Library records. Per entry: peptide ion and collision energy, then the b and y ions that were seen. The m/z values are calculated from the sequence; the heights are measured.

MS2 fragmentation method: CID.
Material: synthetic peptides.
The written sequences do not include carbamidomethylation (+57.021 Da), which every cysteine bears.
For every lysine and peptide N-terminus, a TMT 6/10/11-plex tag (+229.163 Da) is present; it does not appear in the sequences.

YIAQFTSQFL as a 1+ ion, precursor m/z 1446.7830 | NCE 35
```
506.32:100 b2
577.35:140 b3
705.41:350 b4
742.38:10 y6
852.48:360 b5
870.44:30 y7
953.53:320 b6
1040.56:190 b7
1054.56:20 y9
1168.62:749 b8
1315.69:999 b9
```

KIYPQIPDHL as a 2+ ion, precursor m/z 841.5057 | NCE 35
```
269.16:90 y2
384.19:20 y3
481.24:400 y4
544.85:180 b5²⁺
587.43:150 b1
594.32:60 y5
601.39:370 b6²⁺
649.92:20 b7²⁺
700.51:110 b2
707.43:769 b8²⁺
775.96:599 b9²⁺
819.44:260 y7
863.58:340 b3
982.50:50 y8
1088.69:200 b5
1095.58:30 y9
1201.77:999 b6
1413.85:110 b8
```

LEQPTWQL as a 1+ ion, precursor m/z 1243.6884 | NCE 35
```
446.24:10 y3
472.30:230 b2
600.36:699 b3
644.34:130 y5
697.41:60 b4
772.40:30 y6
798.46:280 b5
984.54:579 b6
1112.59:999 b7
```

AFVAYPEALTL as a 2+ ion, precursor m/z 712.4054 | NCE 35
```
233.15:130 y2
346.23:43 y3
547.34:87 b3
618.38:174 b4
643.37:739 y6
781.44:999 b5
806.43:130 y7
877.47:43 y8
1007.54:87 b7
1078.58:217 b8
1191.66:478 b9
```

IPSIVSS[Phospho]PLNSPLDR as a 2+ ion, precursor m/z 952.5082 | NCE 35
```
343.25:300 b1
403.23:10 y3
440.31:40 b2
456.25:10 y8²⁺
500.28:90 y4
527.34:40 b3
539.75:10 y9²⁺
583.27:20 y10²⁺
587.31:160 y5
632.80:50 y11²⁺
640.42:90 b4
689.34:60 y12²⁺
701.36:100 y6
732.86:70 y13²⁺
739.49:160 b5
781.38:120 y14²⁺
814.44:80 y7
826.52:110 b6
911.49:999 y8
993.52:30 b7
1078.49:40 y9
1090.57:50 b8
1165.52:70 y10
1203.66:50 b9
1264.59:60 y11
1317.70:130 b10
1377.68:30 y12
1404.73:20 b11
1464.71:160 y13
1501.79:10 b12
1561.76:300 y14
1614.87:30 b13
1729.90:60 b14
```

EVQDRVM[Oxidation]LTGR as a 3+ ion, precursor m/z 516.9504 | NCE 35
```
424.74:999 y7²⁺
429.24:333 b5²⁺
687.87:666 b10²⁺
701.37:666 b4
```

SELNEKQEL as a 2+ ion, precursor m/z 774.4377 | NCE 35
```
317.20:40 b1
446.24:170 b2
559.33:80 b3
580.34:230 b6²⁺
644.37:350 b7²⁺
673.37:100 b4
708.89:999 b8²⁺
746.46:230 y4
802.41:180 b5
875.50:60 y5
989.55:130 y6
1102.63:160 y7
1159.67:20 b6
1231.67:60 y8
```

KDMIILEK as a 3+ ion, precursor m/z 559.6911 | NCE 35
```
294.22:30 b1²⁺
351.73:999 b2²⁺
376.28:150 y1
417.25:410 b3²⁺
473.79:669 b4²⁺
505.32:240 y2
530.34:649 b5²⁺
545.82:30 y7²⁺
586.88:10 b6²⁺
587.43:280 b1
618.40:340 y3
651.40:180 b7²⁺
702.46:20 b2
731.49:290 y4
833.50:10 b3
844.57:60 y5
946.58:40 b4
975.61:200 y6
1059.66:20 b5
1090.64:10 y7
```

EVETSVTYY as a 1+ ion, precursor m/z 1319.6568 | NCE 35
```
458.28:100 b2
587.32:325 b3
688.37:287 b4
775.40:612 b5
874.47:824 b6
975.52:999 b7
1138.58:562 b8
```

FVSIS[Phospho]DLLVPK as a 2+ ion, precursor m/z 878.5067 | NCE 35
```
376.28:230 y1
377.24:100 b1
473.33:999 y2
476.31:40 b2
563.34:20 b3
572.40:180 y3
676.42:50 b4
685.48:100 y4
798.57:290 y5
843.42:40 b5
913.59:40 y6
958.45:130 b6
1071.53:80 b7
1080.59:10 y7
1184.62:160 b8
1193.67:10 y8
1280.71:30 y9
1283.68:500 b9
1379.77:50 y10
1380.74:40 b10
```

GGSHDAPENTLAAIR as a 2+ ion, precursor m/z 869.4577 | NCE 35
```
287.19:10 b1
344.21:20 b2
359.24:20 y3
430.28:40 y4
431.25:60 b3
490.74:10 b8²⁺
543.36:20 y5
547.76:20 b9²⁺
568.30:80 b4
585.81:20 y11²⁺
598.28:40 b10²⁺
644.41:20 y6
654.82:60 b11²⁺
683.33:999 b5
690.34:90 b12²⁺
697.85:40 y13²⁺
726.37:110 y14²⁺
754.37:210 b6
758.45:120 y7
782.40:40 b14²⁺
851.42:250 b7
887.49:20 y8
980.46:60 b8
984.55:250 y9
1055.58:939 y10
1094.51:20 b9
1170.61:100 y11
1195.55:10 b10
1307.67:50 y12
1308.64:50 b11
1379.68:40 b12
1394.70:30 y13
1450.71:30 b13
1451.72:30 y14
1563.80:80 b14
```

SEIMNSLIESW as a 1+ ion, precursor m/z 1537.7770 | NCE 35
```
446.24:60 b2
559.33:140 b3
690.37:150 b4
804.41:250 b5
891.44:340 b6
1004.53:679 b7
1117.61:919 b8
1246.66:999 b9
1333.69:619 b10
```

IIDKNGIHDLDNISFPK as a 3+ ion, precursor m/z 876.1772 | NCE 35
```
343.25:130 b1
376.28:195 y1
456.34:52 b2
464.82:26 b4²⁺
473.33:804 y2
521.84:39 b5²⁺
525.30:26 y7²⁺
550.35:91 b6²⁺
571.37:324 b3
581.84:52 y8²⁺
606.89:130 b7²⁺
620.40:130 y3
639.35:13 y9²⁺
675.42:260 b8²⁺
707.43:753 y4
707.88:272 y10²⁺
732.93:532 b9²⁺
764.42:91 y11²⁺
789.47:156 b10²⁺
792.93:26 y12²⁺
820.51:169 y5
846.99:999 b11²⁺
849.95:104 y13²⁺
904.01:350 b12²⁺
928.62:26 b4
934.56:415 y6
960.55:402 b13²⁺
1004.07:234 b14²⁺
1028.58:376 y14²⁺
1042.67:13 b5
1049.58:143 y7
1077.60:311 b15²⁺
1086.10:52 y15²⁺
1099.69:39 b6
1126.13:104 b16²⁺
1142.64:169 y16²⁺
1162.67:285 y8
1212.77:65 b7
1277.69:104 y9
1349.83:39 b8
1414.75:39 y10
1577.94:26 b10
```

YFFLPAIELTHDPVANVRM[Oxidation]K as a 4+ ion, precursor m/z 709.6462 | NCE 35
```
376.28:36 y1
471.26:107 y10³⁺
504.94:71 y11³⁺
540.30:36 b2
542.64:107 y12³⁺
580.34:999 y8²⁺
585.65:71 y13³⁺
623.35:107 y14³⁺
637.86:357 y9²⁺
679.41:214 y3
687.37:143 b3
756.91:392 y11²⁺
781.43:143 b11²⁺
800.45:500 b4
813.45:178 y12²⁺
815.12:36 y19³⁺
838.95:464 b12²⁺
877.97:178 y13²⁺
887.47:36 b13²⁺
934.52:36 y14²⁺
968.54:250 b6
970.04:143 y15²⁺
1018.56:71 y16²⁺
1081.63:71 b7
1159.68:36 y8
1210.67:107 b8
1424.80:36 b10
```